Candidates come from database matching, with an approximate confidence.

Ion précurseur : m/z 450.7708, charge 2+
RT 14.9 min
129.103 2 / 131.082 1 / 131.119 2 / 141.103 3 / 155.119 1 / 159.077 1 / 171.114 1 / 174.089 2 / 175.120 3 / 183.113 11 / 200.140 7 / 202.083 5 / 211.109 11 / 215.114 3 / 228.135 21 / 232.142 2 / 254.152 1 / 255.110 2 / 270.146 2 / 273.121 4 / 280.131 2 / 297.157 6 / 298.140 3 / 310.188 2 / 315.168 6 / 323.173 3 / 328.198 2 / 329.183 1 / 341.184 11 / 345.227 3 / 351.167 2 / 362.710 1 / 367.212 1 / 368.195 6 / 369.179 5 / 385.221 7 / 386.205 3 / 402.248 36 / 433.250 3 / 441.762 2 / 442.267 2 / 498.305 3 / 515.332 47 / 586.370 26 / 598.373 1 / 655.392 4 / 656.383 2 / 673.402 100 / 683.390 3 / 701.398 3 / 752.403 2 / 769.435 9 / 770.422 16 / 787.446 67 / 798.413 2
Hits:
* INSALGLRG 0.99
PTMs: none
Chemical formula: C38H69N13O12
Monoisotopic mass: 899.5189 Da
Precursor mass error: +9.1 ppm
Explained intensity: 87%
Bonds covered: 7 of 8
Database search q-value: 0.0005
Protein match: Glutaredoxin (DEACI_2470, A0A8S0WZ48)
Position in protein: 70-78
Taxon: Acididesulfobacillus acetoxydans
Neutral mass: 899.527 Da
Fragment matches:
m/z 232.14: y2
m/z 345.23: y3
m/z 402.25: y4
m/z 515.33: y5
m/z 586.37: y6
m/z 673.40: y7
m/z 787.45: y8
m/z 228.14: b2
m/z 315.17: b3
m/z 386.21: b4
m/z 215.11: y2-NH3
m/z 328.20: y3-NH3
m/z 385.22: y4-NH3
m/z 498.31: y5-NH3
m/z 655.39: y7-H2O
m/z 769.44: y8-H2O
m/z 770.42: y8-NH3
m/z 211.11: b2-NH3
m/z 297.16: b3-H2O
m/z 298.14: b3-NH3
m/z 368.20: b4-H2O
m/z 369.18: b4-NH3
m/z 200.14: a2
m/z 441.76: prec-H2O^2
m/z 131.08: int(SA-CO)
m/z 159.08: int(SA)
m/z 171.11: int(LG)
m/z 174.09: int(NS-CO)
m/z 202.08: int(NS)
m/z 255.11: int(NSA-H2O)
m/z 273.12: int(NSA)
m/z 329.18: int(SALG)
m/z 442.27: prec-H2O^2 M+1

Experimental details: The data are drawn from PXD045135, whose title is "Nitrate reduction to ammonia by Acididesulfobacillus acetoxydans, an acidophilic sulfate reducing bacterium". Sample source (organism): Acididesulfobacillus acetoxydans. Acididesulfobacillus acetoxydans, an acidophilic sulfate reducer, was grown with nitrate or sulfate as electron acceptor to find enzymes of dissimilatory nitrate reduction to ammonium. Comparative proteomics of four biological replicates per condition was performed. Recorded for this sample: strain: DSM 29876; material: cells; medium: anoxic basal medium with glycerol and yeast extract; time: mid-exponential phase; treatment: sulfate as electron acceptor (20 mM sulfate). Peptides were produced with trypsin as the protease. The instrument was Orbitrap Exploris 480, and the fragmentation method was HCD.